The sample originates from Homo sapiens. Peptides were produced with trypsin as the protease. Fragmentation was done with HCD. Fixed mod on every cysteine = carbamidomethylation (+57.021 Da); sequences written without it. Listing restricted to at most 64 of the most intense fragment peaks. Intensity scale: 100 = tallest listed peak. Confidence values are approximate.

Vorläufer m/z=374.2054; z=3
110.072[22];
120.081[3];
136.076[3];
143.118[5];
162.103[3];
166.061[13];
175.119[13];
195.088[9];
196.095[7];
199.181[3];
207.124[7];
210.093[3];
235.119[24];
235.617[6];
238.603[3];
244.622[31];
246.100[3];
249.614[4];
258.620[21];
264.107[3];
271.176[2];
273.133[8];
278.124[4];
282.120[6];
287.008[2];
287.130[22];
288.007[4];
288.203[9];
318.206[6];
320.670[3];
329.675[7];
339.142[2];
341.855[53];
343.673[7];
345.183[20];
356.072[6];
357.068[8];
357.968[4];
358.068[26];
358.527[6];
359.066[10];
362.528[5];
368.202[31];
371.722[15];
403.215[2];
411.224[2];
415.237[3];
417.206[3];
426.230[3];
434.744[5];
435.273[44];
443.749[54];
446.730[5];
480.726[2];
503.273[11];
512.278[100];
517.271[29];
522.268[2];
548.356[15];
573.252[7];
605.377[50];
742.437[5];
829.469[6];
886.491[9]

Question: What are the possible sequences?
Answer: PHGSHGLFLR
How sure: 99%

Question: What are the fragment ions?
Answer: 110.07 imm(H) | 120.08 imm(F) | 175.12 y1 | 195.09 int. HG | 207.12 a2 | 235.12 b2 | 249.61 b5-H2O++ | 258.62 b5++ | 264.11 int. HGS-H2O | 271.18 y2-NH3 | 278.12 b6-H2O++ | 282.12 int. HGS | 287.13 b6++ | 288.20 y2 | 339.14 int. GSHG | 341.86 y9+++ | 343.67 b7++ | 368.20 p-H2O+++ | 371.72 y6++ | 415.24 y7++ | 417.21 b8++ | 434.74 y8-H2O++ | 435.27 y3 | 443.75 y8++ | 503.27 y9-H2O++ | 512.28 y9++ | 548.36 y4 | 573.25 b6 | 605.38 y5 | 742.44 y6 | 829.47 y7 | 886.49 y8